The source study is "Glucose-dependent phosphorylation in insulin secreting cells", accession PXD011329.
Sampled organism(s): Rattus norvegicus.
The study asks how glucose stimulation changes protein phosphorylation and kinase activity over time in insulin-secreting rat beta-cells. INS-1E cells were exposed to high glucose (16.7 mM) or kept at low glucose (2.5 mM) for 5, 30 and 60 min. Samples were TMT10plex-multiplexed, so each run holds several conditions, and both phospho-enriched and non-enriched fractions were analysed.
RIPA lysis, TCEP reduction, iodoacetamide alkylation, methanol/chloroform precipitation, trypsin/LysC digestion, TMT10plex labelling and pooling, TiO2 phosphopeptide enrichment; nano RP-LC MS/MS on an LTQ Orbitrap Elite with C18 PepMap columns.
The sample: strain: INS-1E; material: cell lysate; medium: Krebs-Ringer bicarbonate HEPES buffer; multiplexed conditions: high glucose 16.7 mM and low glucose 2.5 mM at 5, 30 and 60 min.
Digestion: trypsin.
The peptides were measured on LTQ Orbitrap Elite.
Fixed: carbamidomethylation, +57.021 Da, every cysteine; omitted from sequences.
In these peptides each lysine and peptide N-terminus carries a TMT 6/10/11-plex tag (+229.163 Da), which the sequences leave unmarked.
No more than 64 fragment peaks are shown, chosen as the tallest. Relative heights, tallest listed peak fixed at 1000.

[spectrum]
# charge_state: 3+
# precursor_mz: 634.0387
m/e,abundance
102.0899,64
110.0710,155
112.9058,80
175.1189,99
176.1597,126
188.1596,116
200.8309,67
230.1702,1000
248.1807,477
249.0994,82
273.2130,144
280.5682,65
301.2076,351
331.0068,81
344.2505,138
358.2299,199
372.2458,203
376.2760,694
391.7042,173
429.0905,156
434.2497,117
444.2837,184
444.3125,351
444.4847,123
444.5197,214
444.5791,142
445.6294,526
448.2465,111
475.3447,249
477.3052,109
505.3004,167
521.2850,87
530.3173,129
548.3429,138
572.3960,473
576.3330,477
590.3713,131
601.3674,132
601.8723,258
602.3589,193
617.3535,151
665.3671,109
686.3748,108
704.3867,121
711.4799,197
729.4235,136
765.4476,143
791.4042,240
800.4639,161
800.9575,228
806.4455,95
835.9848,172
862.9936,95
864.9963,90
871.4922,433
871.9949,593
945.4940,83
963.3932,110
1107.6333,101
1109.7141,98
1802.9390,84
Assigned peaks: y1 +K at 376.28 | y2 +V at 475.34 | y3 +P at 572.40 | y8 at 1109.71 | y12 2+ at 729.42 | y14 2+ +AA at 800.46 | b1 +A at 301.21 | b2 +A at 372.25 | b4 +AS at 530.32 | b5 +S at 617.35 | b6 +S at 704.39 | b7 +S at 791.40 | b9 +PG at 945.49 | y4-NH3 at 711.48 | y9-NH3 2+ at 590.37 | b6-H2O at 686.37 | a1 at 273.21 | a2 at 344.25 | intact tag at 230.17
Ranked matches:
  AAASSSSPGNIRPVK (0.99)
Calculated monoisotopic mass: 1899.0944 Da
Share of listed intensity explained: 39%
Cleavages seen: 11 of 14
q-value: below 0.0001
Observed mass: 1899.094 Da